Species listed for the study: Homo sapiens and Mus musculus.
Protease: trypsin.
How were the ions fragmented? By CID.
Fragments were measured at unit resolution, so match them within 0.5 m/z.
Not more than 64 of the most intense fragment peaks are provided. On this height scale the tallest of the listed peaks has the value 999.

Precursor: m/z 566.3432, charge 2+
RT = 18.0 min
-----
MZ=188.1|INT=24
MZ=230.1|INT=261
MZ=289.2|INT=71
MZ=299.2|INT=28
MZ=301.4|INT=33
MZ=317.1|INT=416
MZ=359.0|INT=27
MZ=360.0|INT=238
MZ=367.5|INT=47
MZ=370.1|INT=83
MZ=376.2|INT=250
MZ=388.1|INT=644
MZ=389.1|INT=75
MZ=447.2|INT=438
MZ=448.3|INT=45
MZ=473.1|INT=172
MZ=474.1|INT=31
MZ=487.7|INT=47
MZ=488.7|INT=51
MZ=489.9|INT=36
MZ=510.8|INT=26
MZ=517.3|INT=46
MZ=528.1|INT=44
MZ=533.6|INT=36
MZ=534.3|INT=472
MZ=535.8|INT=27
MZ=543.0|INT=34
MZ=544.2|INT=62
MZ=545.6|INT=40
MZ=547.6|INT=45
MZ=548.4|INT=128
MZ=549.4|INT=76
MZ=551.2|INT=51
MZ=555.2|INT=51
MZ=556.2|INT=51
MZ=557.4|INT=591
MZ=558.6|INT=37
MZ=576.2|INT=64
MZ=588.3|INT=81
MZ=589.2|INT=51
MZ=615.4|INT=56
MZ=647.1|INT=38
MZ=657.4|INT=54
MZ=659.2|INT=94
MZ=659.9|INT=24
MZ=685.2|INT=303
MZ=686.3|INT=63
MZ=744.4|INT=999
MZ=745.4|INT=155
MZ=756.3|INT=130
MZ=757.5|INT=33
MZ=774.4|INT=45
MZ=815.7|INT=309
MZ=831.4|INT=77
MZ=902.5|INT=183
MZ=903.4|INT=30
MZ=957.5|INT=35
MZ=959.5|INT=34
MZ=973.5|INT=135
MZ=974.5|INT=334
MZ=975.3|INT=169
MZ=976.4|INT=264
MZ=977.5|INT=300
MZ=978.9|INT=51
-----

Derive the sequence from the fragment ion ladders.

The neutral mass of the precursor (m/z 566.3432, 2+) is 1130.672 Da.

y ladder from the C-terminus, baseline water + proton = 19.018:
y1 376.2: +357.2 = K(+229.16)
y2 447.2: +71.0 = A
y3 576.2: +129.0 = E
y5 744.4: +168.2 = a gap that may be A + P (this step gives no order)
From the last y ion up to MH+: 387.3 = a gap that may be A + S, or G + T, after taking off the terminal +229.16 (this step gives no order)

b ladder, read from the N-terminal end, beginning with a proton (1.007):
b1 317.1: +316.1 = S with the terminal +229.16
b2 388.1: +71.0 = A
b4 556.2: +168.1 = a gap that may be A + P (this step gives no order)
b5 685.2: +129.0 = E
b6 756.3: +71.1 = A
From the final b ion to the full peptide (MH+, water subtracted): 357.4 = K(+229.16)

Sequence with mass gaps: [+229.1629]-SA[168.1 Da]EAK[+229.1629].

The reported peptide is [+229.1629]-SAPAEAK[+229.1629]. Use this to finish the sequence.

PA accounts for the 168.1 gap (calc. 168.090).
Total: 1130.670 Da calculated, 1130.672 Da from the precursor.

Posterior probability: 98%
Peak identities: 289.2 a1 | 317.1 b1 | 360.0 a2 | 370.1 b2-H2O | 376.2 y1 | 388.1 b2 | 389.1 b2 M+1 | 447.2 y2 | 448.3 y2 M+1 | 556.2 b4 | 557.4 parent-H2O 2+ | 576.2 y3 | 685.2 b5 | 686.3 b5 M+1 | 744.4 y5 | 745.4 y5 M+1 | 756.3 b6